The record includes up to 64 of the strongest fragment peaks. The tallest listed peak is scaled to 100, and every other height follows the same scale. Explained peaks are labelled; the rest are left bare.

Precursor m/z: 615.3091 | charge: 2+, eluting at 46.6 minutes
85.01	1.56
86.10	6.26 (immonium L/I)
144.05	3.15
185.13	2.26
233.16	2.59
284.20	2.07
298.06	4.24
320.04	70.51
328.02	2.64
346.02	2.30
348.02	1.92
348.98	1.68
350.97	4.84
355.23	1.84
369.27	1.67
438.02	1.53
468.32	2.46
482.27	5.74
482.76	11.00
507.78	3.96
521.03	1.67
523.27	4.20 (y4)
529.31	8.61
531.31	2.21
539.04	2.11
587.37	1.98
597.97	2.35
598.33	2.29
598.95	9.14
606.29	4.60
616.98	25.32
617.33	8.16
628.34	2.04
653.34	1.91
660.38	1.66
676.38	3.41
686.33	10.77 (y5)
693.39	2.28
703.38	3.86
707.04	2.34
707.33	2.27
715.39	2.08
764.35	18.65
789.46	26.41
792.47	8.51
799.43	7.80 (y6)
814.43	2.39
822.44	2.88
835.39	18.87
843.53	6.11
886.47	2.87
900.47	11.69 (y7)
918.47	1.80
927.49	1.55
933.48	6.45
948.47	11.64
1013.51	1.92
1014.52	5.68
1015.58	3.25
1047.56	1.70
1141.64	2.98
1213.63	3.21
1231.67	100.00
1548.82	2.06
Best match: TDLTLYHNPR, fairly confident, 90%
Theoretical neutral mass: 1228.6200 Da
Precursor error: -13.3 ppm

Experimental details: The sample analysed here came from Pseudomonas fluorescens. The sample: material: cells; medium: BHI broth; time: 24 h growth; extract: whole-cell lysate, tryptic digest. Proteins were cut into peptides with trypsin. The data come from TripleTOF 6600.